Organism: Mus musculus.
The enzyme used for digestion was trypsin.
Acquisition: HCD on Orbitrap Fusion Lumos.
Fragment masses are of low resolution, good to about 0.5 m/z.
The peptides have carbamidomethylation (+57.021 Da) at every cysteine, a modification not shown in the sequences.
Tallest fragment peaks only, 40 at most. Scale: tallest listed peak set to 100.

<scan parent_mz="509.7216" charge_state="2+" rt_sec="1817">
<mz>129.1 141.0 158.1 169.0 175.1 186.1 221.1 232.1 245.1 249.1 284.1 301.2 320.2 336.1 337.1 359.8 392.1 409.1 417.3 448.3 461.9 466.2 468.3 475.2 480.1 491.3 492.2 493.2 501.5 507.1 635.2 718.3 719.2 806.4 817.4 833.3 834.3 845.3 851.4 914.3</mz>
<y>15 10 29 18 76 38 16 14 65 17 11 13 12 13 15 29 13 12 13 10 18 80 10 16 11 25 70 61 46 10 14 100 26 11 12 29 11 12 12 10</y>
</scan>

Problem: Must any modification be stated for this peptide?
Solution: None to report.

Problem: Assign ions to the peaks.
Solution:
  175.1 y1 +R
  507.1 y4 +TAC
  718.3 y6 +PN
  359.8 y6++
  833.3 y7 +D
  417.3 y7++
  186.1 b2 +NA
  301.2 b3 +D
  245.1 y4-H2O++
  169.0 b2-NH3
  284.1 b3-NH3
  158.1 a2 or y1-NH3
  719.2 y6 13C
  834.3 y7 13C

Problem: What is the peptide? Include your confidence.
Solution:
1. NADPNTACR [0.98]

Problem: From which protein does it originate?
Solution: Ankyrin repeat, SAM and basic leucine zipper domain-containing protein 1 (Asz1, Q8VD46), residues 139 to 147.

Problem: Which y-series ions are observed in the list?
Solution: y1, y4, y6 and y7.

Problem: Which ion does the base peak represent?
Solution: The peak at m/z 718.3 belongs to y6, i.e. the last 6 residues (PNTACR), charge 1+.

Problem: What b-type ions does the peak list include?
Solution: b2 and b3.